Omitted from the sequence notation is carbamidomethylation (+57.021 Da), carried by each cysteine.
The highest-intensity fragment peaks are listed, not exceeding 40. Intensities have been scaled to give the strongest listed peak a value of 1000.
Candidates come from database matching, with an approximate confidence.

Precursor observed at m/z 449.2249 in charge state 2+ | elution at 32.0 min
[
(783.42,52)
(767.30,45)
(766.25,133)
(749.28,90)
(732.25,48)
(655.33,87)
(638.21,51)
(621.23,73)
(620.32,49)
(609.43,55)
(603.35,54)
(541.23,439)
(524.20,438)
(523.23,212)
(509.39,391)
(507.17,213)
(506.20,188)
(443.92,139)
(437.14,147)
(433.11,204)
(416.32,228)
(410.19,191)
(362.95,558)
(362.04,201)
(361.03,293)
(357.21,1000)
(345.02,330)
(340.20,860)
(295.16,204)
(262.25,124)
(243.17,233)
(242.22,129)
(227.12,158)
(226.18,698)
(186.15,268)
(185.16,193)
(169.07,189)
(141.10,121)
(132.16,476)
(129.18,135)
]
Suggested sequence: ANGNPSPQL
Posterior probability: 99%
Formula: C37H60N12O14
Calculated monoisotopic mass: 896.4352 Da
Precursor error: +0.1 ppm
Intensity explained: 53%
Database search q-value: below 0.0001
Measured neutral mass: 896.435 Da
Order taken from the database: A1-N2, N4-Q8
Annotated peaks:
132.16: y1
169.07: b2-NH3
186.15: b2
226.18: b3-NH3
242.22: y2-H2O
243.17: b3
340.20: b4-NH3 or y3-NH3
357.21: y3 or b4
437.14: b5-NH3
523.23: b6-H2O
541.23: y5 or b6
620.32: b7-H2O
621.23: b7-NH3
655.33: y6
749.28: b8-NH3
766.25: b8
767.30: b8+i

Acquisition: Sample from Mus musculus. Experimental condition: strain: Swiss; material: brain synaptic membrane fraction; time: postnatal day 15; extract: immunoprecipitation, on-bead tryptic digest. Proteolytic enzyme: trypsin. Instrument used: Orbitrap Fusion Lumos. Fragmentation used: HCD. Fragment m/z values are accurate only to about 0.5.